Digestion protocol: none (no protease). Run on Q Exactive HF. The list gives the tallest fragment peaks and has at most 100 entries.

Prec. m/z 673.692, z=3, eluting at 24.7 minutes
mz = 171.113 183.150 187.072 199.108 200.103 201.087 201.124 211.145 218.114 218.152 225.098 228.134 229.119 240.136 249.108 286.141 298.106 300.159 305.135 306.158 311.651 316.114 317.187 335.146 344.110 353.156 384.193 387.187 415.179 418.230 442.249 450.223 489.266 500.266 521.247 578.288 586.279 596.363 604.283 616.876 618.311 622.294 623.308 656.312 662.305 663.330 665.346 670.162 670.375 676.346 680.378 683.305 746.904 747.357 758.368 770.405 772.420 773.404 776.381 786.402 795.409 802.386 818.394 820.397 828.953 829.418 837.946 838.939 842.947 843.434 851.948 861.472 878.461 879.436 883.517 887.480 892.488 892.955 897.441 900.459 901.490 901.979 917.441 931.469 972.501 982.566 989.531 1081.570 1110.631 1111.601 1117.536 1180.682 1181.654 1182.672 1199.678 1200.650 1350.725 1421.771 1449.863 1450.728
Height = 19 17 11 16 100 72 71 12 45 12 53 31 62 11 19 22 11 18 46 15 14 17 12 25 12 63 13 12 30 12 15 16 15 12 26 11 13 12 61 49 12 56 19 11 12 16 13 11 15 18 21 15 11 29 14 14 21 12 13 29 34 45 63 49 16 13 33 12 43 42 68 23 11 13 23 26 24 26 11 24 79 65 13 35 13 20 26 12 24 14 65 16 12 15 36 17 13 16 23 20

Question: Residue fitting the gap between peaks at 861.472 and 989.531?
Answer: Observed difference: 128.059. Matching residue: glutamine (Q). Residue mass: 128.059.

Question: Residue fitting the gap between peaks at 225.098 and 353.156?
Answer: The separation is 128.058, consistent with glutamine (Q) at residue mass 128.059.

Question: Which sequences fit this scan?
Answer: HSQPATPTPLQSRTSIVQA
Probability correct: 99%

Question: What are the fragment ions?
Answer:
m/z 171.113: TP-CO internal
m/z 183.150: PL-CO internal
m/z 199.108: TP internal
m/z 200.103: y2-H2O
m/z 201.087: y2-NH3
m/z 201.124: SI internal
m/z 211.145: PL internal
m/z 218.114: y2
m/z 225.098: b2
m/z 228.134: VQ internal
m/z 300.159: y3-NH3
m/z 311.651: b6++
m/z 317.187: y3
m/z 335.146: b3-H2O
m/z 353.156: b3
m/z 450.223: b9-H2O++
m/z 500.266: y5-NH3
m/z 521.247: b5
m/z 604.283: b6-H2O
m/z 622.294: b6
m/z 623.308: b12++
m/z 786.402: b15-H2O++
m/z 795.409: b15++
m/z 802.386: b8-H2O
m/z 820.397: b8
m/z 842.947: b16-H2O++
m/z 843.434: b16-NH3++
m/z 851.948: b16++
m/z 861.472: y8
m/z 892.488: b17-H2O++
m/z 892.955: b17-NH3++
m/z 901.490: b17++
m/z 917.441: b9
m/z 972.501: y9-NH3
m/z 989.531: y9
m/z 1181.654: y11-H2O
m/z 1199.678: y11

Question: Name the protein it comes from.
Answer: PDZ and LIM domain protein 7 (PDLIM7, Q9NR12), residues 246 to 264.

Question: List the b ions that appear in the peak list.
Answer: b2, b3, b5, b6, b8, b9, b12, b15, b16 and b17.

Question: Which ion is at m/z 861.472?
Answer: The signal at m/z 861.472 corresponds to y8, namely the last 8 residues (SRTSIVQA), charge 1+.

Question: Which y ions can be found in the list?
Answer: y2, y3, y8, y9 and y11.